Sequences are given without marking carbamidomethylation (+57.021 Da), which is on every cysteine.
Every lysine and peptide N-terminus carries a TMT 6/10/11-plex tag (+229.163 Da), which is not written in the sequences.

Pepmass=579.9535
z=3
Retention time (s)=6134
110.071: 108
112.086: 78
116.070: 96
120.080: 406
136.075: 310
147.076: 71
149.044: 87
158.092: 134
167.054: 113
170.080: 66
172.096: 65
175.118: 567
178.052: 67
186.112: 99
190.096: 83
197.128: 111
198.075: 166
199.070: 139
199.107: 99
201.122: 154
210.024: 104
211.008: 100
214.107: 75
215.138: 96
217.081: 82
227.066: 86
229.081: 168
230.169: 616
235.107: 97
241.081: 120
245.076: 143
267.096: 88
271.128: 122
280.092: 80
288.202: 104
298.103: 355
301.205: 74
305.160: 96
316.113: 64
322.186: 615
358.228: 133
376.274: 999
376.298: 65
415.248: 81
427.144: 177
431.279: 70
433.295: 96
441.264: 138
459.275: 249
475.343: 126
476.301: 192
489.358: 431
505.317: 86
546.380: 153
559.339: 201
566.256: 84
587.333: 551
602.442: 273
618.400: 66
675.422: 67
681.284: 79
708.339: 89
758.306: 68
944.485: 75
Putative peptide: AGTQIEN[Deamidated]IDEDFR, 95%
Mods: deamidation on N7; Chemical formula: C71[13C]4H117N18[15N]O28; Theoretical neutral mass: 1736.8420 Da; Precursor error: -1.9 ppm; Explained intensity: 38%; Backbone bonds with an ion: 9 of 12; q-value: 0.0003; From protein: Alpha-actinin-4 (ACTN4, O43707); Observed mass: 1736.839 Da
Assigned peaks:
- 175.118: y1 +R
- 322.186: y2 +F
- 566.256: y4 +ED
- 681.284: y5 +D
- 301.205: b1 +A
- 358.228: b2 +G
- 459.275: b3 +T
- 587.333: b4 +Q
- 944.485: b7 +IEN[Deamidated]
- 158.092: y1-17
- 305.160: y2-17
- 441.264: b3-18
- 431.279: a3
- 559.339: a4
- 112.086: Imm-R-17
- 120.080: Imm-F
- 230.169: cleaved tag

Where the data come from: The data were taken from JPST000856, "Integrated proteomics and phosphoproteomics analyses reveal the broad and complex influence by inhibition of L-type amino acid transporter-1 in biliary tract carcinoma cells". Source organism: Homo sapiens. Experimental condition: strain: HuCCT1; material: biliary tract cancer cells; extract: whole proteome. The digestion used trypsin. The instrument in this experiment was Q Exactive.